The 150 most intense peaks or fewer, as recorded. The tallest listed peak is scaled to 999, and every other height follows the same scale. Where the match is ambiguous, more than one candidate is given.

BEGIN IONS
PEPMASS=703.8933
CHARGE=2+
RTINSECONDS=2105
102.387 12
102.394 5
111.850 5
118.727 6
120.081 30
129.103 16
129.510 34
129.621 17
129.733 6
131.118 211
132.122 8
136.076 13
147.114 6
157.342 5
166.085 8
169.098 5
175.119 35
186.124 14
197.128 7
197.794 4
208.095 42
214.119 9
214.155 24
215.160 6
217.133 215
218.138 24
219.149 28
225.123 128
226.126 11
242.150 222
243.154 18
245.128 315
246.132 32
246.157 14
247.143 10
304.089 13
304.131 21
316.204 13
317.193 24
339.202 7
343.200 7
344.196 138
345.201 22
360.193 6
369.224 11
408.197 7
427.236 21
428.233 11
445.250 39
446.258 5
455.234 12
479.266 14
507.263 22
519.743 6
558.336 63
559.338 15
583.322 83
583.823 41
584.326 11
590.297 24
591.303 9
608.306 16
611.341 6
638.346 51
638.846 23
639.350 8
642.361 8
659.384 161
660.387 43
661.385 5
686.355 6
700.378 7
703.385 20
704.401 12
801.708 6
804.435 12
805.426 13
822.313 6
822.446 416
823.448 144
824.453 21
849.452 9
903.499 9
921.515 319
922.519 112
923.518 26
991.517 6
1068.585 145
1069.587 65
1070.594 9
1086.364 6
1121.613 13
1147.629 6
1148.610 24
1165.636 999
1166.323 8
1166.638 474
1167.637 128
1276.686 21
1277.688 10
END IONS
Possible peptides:
#1 IQPFVYTIQAAR [99%]
Chemical formula: C66H103N17O17; Theoretical neutral mass: 1405.7718 Da; Error: +0.2 ppm; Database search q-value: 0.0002
Labelled peaks:
175.119	y1
246.157	y2
317.193	y3
445.250	y4
558.336	y5
659.384	y6
822.446	y7
921.515	y8
1068.585	y9
1165.636	y10
583.322	y10^2
242.150	b2
339.202	b3
849.452	b7
642.361	y6-NH3
804.435	y7-H2O
805.426	y7-NH3
903.499	y8-H2O
1147.629	y10-H2O
1148.610	y10-NH3
638.346	y11-H2O^2
225.123	b2-NH3
214.155	a2
217.133	internal PF-CO
219.149	internal FV-CO
245.128	internal PF
247.143	internal FV
343.200	internal TIQ
344.196	internal PFV
507.263	internal PFVY
608.306	internal PFVYT
120.081	Imm-F
136.076	Imm-Y
215.160	a2 M+1
218.138	internal PF-CO M+1
226.126	b2-NH3 M+1
243.154	b2 M+1
246.132	internal PF M+1
345.201	internal PFV M+1
559.338	y5 M+1
583.823	y10^2 M+1
584.326	y10^2 M+2
638.846	y11-H2O^2 M+1
639.350	y11-H2O^2 M+2
660.387	y6 M+1
661.385	y6 M+2
823.448	y7 M+1
824.453	y7 M+2
922.519	y8 M+1
923.518	y8 M+2
1069.587	y9 M+1
1070.594	y9 M+2
1166.638	y10 M+1
1167.637	y10 M+2

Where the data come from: The specimen is from Pocillopora acuta. Sample conditions: material: whole larvae (pool of 10); time: planula larva. The sample was digested using trypsin. Mass spectrometer Q Exactive HF, fragmentation HCD.